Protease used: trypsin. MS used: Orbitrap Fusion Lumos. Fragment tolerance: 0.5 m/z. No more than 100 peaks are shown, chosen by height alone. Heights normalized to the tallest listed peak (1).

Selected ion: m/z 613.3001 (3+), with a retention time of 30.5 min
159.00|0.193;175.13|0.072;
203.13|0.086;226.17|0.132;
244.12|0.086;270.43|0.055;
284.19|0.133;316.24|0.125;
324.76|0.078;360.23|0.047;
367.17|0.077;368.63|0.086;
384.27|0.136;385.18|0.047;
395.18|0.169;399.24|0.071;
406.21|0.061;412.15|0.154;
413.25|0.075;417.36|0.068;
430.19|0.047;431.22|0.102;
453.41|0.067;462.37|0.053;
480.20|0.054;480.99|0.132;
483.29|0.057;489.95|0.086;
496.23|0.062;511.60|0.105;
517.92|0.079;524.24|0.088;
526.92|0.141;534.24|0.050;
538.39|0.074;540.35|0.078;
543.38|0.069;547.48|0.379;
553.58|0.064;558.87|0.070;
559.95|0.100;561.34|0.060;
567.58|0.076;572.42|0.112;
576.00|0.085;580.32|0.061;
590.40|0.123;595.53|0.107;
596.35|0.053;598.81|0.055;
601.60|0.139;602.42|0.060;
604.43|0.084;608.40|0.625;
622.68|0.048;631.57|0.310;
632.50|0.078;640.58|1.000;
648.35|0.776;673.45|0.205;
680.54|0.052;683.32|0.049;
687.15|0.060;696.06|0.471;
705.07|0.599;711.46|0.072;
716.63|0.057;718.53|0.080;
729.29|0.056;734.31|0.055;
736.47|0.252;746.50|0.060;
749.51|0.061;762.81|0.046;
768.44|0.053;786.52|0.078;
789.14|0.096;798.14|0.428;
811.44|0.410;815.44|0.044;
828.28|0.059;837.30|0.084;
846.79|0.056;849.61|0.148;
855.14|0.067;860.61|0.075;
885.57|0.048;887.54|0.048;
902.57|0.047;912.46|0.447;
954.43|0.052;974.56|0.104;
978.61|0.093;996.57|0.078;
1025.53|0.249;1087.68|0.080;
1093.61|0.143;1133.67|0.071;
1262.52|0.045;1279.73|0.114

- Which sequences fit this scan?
  ENWEWDEIKPQVHK (0.99)

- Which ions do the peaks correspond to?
  159.00,imm(W)
226.17,b2-H2O
244.12,b2
284.19,y2
412.15,b3-H2O
430.19,b3
480.99,y8-H2O++
489.95,y8++
547.48,y9++
590.40,y5-H2O
608.40,y5
631.57,y10-H2O++
640.58,y10++
696.06,y11-H2O++
705.07,y11++
718.53,y6-H2O
736.47,y6
789.14,y12-H2O++
798.14,y12++
849.61,y7
855.14,y13++
978.61,y8
1093.61,y9
1279.73,y10

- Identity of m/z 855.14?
  The m/z 855.14 peak is y13++, meaning the last 13 residues (NWEWDEIKPQVHK), charge 2+.

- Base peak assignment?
  The peak at m/z 640.58 is y10++: the last 10 residues (WDEIKPQVHK), charge 2+.

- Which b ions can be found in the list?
  b2 and b3.